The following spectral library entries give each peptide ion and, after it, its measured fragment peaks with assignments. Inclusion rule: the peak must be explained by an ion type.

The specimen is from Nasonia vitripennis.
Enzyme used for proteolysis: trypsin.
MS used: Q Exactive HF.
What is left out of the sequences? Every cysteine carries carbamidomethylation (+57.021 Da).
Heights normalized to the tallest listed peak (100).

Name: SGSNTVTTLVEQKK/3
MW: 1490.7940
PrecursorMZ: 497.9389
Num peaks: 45
117.07 54 a2
129.10 37 y1-H2O
130.09 11 y1-NH3
145.06 73 b2
147.11 22 y1
173.13 34 internal-TV-CO
188.10 4 internal-NT-CO
201.12 12 internal-TV
202.08 15 internal-SN
216.10 11 internal-NT
232.09 5 b3
259.10 4 internal-GSN
275.21 14 y2
285.12 15 internal-SNT-H2O
303.13 17 internal-SNT
316.19 17 y5++
357.18 11 internal-VEQ
372.73 9 y6++
385.25 5 y3-H2O
403.27 18 y3
423.26 13 y7++
429.17 17 b5-H2O
447.18 15 b5
473.78 23 y8++
491.94 4 precursor-H2O+++
514.30 12 y4-H2O
523.31 16 y9++
528.24 10 b6-H2O
532.31 43 y4
564.83 11 y10-H2O++
573.84 19 y10++
621.85 10 y11-H2O++
622.35 14 y11-NH3++
630.86 16 y11++
631.37 91 y5
665.37 5 y12-H2O++
674.38 19 y12++
693.88 9 y13-H2O++
694.38 13 y13-NH3++
702.88 16 y13++
730.34 6 b8-H2O
744.46 36 y6
845.51 42 y7
946.55 100 y8
1045.62 15 y9
Reliability: almost certain

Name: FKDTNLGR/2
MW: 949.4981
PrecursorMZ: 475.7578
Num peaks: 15
74.06 3 immonium T
84.08 40 immonium K-NH3
86.10 100 immonium L/I
88.04 3 immonium D
120.08 26 immonium F
158.09 2 y1-NH3
175.12 17 y1
276.17 14 b2
393.71 6 y7-NH3++
402.22 27 y7++
459.27 4 y4
466.74 3 precursor-H2O++
560.31 23 y5
675.34 66 y6
803.44 3 y7
Reliability: almost certain

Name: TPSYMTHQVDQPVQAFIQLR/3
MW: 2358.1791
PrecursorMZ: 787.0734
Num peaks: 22
171.11 16 a2
175.12 22 y1
199.11 27 b2
325.19 16 internal-QPV
416.26 12 y3
473.71 15 b8++
498.21 11 internal-MTHQ
529.34 12 y4
536.32 13 y9++
580.76 16 b10++
644.78 22 b11++
676.42 37 y5
747.45 52 y6
858.47 10 y7-NH3
875.51 100 y7
974.58 20 y8
1045.47 12 b9
1071.63 60 y9
1160.51 17 b10
1288.57 32 b11
1314.70 12 y11
1385.63 12 b12
Reliability: highly likely